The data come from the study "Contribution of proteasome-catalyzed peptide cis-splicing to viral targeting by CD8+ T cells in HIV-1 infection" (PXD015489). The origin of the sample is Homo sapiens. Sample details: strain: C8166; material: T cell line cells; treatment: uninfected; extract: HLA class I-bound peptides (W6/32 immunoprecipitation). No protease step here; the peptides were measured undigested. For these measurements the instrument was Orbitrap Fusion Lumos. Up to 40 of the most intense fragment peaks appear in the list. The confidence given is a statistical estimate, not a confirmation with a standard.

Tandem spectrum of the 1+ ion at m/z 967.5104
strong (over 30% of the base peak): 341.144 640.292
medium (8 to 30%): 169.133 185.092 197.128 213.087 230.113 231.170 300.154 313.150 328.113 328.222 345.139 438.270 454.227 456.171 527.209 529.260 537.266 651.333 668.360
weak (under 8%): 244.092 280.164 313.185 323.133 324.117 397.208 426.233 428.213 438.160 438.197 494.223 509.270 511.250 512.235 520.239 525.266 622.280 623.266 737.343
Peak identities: y2 +VL at 231.17, y3 +P at 328.22, y6 +PDQ at 668.36, b3 +IAD at 300.15, b4 +P at 397.21, b5 +D at 512.24, b6 +Q at 640.29, b7 +P at 737.34, y4-H2O at 438.27, y6-NH3 at 651.33, b5-H2O at 494.22, b6-H2O at 622.28, b6-NH3 at 623.27, internal DPD at 328.11, internal PDQ at 341.14, internal PDQP at 438.20, internal DPDQ at 456.17, internal PDQPV at 537.27
Leading candidate: IADPDQPVL
Confidence in the match: 99%
Calculated monoisotopic mass: 966.5022 Da
Error: +0.9 ppm
Explained intensity: 59%
Backbone bonds with an ion: 5 of 8
Protein match: Tetratricopeptide repeat protein 13 (TTC13, Q8NBP0)
Location: 575-583
Species: Homo sapiens
Measured neutral mass: 966.503 Da